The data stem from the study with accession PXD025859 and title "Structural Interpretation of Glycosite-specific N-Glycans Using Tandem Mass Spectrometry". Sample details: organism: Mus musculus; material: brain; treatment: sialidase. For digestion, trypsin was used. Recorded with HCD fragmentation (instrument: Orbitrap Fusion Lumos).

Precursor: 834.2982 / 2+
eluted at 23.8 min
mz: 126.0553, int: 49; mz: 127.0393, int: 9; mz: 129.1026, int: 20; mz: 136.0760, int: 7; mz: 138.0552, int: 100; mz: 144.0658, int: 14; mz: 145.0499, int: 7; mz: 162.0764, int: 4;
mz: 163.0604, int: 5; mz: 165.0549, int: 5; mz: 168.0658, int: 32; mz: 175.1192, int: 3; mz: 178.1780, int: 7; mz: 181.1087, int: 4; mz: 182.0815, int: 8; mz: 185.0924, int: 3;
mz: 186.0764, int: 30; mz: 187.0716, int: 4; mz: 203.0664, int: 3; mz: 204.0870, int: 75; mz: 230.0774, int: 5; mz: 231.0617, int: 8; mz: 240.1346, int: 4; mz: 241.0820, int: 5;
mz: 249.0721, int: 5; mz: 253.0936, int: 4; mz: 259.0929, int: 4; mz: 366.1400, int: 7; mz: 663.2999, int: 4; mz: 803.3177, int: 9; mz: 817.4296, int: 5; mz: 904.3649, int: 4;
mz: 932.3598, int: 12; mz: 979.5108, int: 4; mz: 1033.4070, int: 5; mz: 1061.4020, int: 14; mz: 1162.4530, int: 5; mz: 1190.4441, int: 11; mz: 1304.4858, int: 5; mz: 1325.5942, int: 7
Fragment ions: y2 +DD (249.0721); b2 +AD (187.0716); b7 (803.3177); b8 +E (932.3598); b9 +E (1061.4020); b10 +E (1190.4441); b11 +N (1304.4858); y2-H2O (231.0617); a8 (904.3649); a9 (1033.4070); a10 (1162.4530)
Match: ADDSREEEEENDDD (0.90)
Modifications: none; Precursor error: +6.2 ppm; Share of listed intensity explained: 16%; Backbone bonds with an ion: 7 of 13; Order not shown by the fragments: A1-D2, D3-E7